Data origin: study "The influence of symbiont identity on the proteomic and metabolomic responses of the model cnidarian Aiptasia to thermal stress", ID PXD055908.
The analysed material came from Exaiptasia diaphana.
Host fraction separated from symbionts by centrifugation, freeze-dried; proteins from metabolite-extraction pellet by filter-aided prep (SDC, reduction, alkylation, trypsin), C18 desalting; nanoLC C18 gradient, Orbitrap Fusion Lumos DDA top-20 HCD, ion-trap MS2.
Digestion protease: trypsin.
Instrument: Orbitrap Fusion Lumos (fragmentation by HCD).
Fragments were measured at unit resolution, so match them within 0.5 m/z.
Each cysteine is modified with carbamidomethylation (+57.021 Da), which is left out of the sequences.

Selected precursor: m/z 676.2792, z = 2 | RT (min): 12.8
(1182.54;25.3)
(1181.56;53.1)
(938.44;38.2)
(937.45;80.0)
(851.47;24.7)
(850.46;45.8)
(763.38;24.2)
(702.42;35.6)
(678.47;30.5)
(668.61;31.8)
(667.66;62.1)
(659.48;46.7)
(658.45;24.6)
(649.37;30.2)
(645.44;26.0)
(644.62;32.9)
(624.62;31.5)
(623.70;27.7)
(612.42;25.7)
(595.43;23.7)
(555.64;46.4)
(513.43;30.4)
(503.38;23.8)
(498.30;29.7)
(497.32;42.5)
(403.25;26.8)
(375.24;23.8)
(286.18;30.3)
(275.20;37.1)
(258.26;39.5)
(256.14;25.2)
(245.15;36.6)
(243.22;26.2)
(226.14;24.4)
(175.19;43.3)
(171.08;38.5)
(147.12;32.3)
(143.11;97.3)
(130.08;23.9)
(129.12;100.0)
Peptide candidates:
#1 GIDESSNNCAER: very high
Chemical formula: C50H82N18O24S | Calculated monoisotopic mass: 1350.5470 Da | Precursor error: -2.3 ppm | Intensity explained: 44% | Cleavages seen: 8 of 11 | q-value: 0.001 | Organism: Exaiptasia diaphana | Observed mass: 1350.544 Da
Peaks accounted for: a2+ = 143.11, y8+ = 937.45, parent-H2O++ = 667.66, y10+ = 1181.56, y7+ = 850.46, y1+ = 175.19, a3+ = 258.26, b2+ = 171.08, y8+ 13C = 938.44, b3+ = 286.18, y5+ = 649.37, y10+ 13C = 1182.54, y7+ 13C = 851.47, y6+ = 763.38, y3+ = 375.24